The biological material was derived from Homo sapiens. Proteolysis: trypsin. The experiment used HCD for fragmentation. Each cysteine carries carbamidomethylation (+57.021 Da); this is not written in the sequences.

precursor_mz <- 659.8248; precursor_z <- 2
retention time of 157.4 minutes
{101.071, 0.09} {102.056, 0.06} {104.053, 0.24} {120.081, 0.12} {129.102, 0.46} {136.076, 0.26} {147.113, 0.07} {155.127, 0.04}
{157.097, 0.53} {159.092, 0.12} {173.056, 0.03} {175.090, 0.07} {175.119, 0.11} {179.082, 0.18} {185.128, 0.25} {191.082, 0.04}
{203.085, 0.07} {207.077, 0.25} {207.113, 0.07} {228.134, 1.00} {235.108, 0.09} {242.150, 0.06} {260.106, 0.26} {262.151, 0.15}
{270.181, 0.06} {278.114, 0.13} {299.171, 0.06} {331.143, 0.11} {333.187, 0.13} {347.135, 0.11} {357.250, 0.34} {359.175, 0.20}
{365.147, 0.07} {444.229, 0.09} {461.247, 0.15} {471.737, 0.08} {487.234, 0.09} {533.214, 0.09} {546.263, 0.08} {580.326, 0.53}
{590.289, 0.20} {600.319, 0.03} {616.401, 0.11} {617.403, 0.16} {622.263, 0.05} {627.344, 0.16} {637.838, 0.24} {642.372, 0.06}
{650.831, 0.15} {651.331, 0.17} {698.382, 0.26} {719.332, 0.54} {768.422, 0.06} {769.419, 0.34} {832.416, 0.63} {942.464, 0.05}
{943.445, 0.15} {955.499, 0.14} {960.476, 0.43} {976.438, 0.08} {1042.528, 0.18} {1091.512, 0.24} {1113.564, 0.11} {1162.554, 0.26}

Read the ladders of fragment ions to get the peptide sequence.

The precursor at m/z 659.8248 with charge 2+ has a neutral mass of 1317.635 Da.

y series, C-terminal residue first, counted from water plus a proton (19.018):
y1 175.119: +156.101 = R
y2 262.151: +87.032 = S
y3 333.187: +71.036 = A
y4 461.247: +128.060 = Q
y5 590.289: +129.042 = E
y6 719.332: +129.043 = E
y7 832.416: +113.084 = L/I
y8 960.476: +128.060 = Q
y9 1091.512: +131.036 = M
y10 1162.554: +71.042 = A
Remaining mass between the last y ion and MH+: 156.09 = possibly R, or G + V

b ions, from the N-terminus, starting at a proton (1.007):
b(n) 157.097: +156.090 = possibly R, or G + V
b(n) 228.134: +71.037 = A
b(n) 359.175: +131.041 = M
b(n) 487.234: +128.059 = Q
b(n) 600.319: +113.085 = L/I

That gives [gap 156.090]AMQLEEQASR; these steps do not settle the rest. Any L could be I.

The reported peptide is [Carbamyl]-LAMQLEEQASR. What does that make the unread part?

156.090 Da is [Carbamyl]-L, whose residues add up to 156.090.
The peptide's calculated mass is 1317.635 Da.

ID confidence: almost certain
Assigned peaks: {"imm(Q)": 101.071, "imm(E)": 102.056, "imm(M)": 104.053, "a1": 129.102, "b1": 157.097, "internal-AM-CO": 175.090, "y1": 175.119, "internal-AM": 203.085, "b2": 228.134, "internal-QL": 242.150, "internal-MQ": 260.106, "y2": 262.151, "internal-AMQ": 331.143, "y3": 333.187, "b3": 359.175, "internal-AMQL": 444.229, "y4": 461.247, "y8-H2O²⁺": 471.737, "b4": 487.234, "y9²⁺": 546.263, "y5": 590.289, "b5": 600.319, "y6": 719.332, "y7": 832.416, "y8-H2O": 942.464, "y8-NH3": 943.445, "y8": 960.476, "y9": 1091.512, "y10": 1162.554}